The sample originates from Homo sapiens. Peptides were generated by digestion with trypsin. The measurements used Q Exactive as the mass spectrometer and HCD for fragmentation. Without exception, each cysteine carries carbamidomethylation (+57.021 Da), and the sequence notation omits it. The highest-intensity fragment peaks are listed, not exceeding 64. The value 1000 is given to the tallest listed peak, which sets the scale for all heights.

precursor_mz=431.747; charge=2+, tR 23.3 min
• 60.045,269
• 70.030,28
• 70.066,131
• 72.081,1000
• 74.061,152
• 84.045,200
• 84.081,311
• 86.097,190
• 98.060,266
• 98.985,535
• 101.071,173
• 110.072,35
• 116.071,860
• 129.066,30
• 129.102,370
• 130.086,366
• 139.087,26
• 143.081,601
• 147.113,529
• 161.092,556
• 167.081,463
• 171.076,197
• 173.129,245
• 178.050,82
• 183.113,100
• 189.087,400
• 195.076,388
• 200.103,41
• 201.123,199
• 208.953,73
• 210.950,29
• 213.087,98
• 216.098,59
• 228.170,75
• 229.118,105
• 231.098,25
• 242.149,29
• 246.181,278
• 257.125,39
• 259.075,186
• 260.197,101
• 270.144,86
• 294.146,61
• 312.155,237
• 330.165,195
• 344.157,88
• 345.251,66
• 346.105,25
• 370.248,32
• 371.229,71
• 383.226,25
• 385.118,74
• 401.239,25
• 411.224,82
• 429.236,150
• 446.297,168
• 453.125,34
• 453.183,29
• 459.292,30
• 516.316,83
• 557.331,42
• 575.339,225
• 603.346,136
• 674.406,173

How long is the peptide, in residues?
Length: 8 residues.

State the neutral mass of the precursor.
In daltons, 861.479, from (m/z − 1.00728) × 2.

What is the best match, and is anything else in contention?
  STVETVVK (very high)

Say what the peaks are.
72.081 V immonium; 161.092 a2; 147.113 y1; 189.087 b2; 129.102 y1-H2O; 130.086 y1-NH3; 84.081 K-NH3 immonium; 246.181 y2; 60.045 a1; 312.155 internal-TVE-H2O; 575.339 y5; 84.045 E-H2O immonium; 171.076 b2-H2O; 330.165 internal-TVE; 674.406 y6; 446.297 y4; 74.061 T immonium; 429.236 internal-VETV; 270.144 b3-H2O; 228.170 y2-H2O; 345.251 y3; 557.331 y5-H2O

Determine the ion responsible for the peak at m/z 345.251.
m/z 345.251 is assigned as y3, that is, the last 3 residues (VVK), charge 1+.

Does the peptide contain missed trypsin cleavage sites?
It has none.

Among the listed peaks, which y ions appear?
y1, y2, y3, y4, y5 and y6.